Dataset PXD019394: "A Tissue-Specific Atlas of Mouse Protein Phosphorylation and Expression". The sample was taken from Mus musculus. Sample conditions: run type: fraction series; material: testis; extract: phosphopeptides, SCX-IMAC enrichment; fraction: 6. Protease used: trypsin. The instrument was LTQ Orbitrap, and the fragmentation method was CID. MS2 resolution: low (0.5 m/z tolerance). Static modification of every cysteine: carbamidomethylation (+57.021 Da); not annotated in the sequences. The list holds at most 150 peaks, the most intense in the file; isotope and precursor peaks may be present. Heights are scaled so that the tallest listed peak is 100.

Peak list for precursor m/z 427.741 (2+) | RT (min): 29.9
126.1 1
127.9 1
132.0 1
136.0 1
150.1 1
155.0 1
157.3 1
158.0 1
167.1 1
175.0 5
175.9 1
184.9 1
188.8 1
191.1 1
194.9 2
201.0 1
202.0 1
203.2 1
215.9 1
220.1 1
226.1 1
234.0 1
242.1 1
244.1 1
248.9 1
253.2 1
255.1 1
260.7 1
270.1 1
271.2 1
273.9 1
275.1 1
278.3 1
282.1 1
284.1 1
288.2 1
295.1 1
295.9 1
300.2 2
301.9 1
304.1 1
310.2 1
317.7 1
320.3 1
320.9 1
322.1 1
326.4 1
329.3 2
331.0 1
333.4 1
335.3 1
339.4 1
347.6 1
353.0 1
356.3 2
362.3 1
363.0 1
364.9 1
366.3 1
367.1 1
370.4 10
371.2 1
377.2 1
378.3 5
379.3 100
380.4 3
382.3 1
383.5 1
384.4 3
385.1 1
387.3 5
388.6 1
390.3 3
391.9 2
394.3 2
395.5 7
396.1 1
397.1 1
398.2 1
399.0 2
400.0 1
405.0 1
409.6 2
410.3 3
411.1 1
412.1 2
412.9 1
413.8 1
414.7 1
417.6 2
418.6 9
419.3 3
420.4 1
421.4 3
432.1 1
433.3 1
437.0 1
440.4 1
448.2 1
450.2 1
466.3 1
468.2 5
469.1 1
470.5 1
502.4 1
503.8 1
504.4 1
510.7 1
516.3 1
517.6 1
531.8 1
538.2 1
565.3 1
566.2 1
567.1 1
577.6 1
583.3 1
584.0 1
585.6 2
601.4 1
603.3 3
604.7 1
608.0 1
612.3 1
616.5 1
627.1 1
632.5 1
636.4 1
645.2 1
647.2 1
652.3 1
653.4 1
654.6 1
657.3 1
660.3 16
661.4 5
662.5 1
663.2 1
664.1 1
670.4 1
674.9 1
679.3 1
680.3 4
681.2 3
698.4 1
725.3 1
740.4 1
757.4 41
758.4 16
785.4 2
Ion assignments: {"379.3": "y7++", "757.4": "y7", "758.4": "y7 isotope", "660.3": "y6", "370.4": "y7-H2O++", "418.6": "prec-H2O++", "468.2": "b5", "387.3": "y3", "661.4": "y6 isotope", "175.0": "y1", "680.3": "b7", "603.3": "y5", "469.1": "b5 isotope"}
Proposed peptide: PPGSEVLR (99%)
PTMs: none
Monoisotopic mass: 853.4658 Da
Explained intensity: 67%
Backbone bonds with an ion: 5 of 7
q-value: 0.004
Measured neutral mass: 853.467 Da
Cleavage: one end was not made by the enzyme
Order not fixed by the main ion series: S4-E5, V6-L7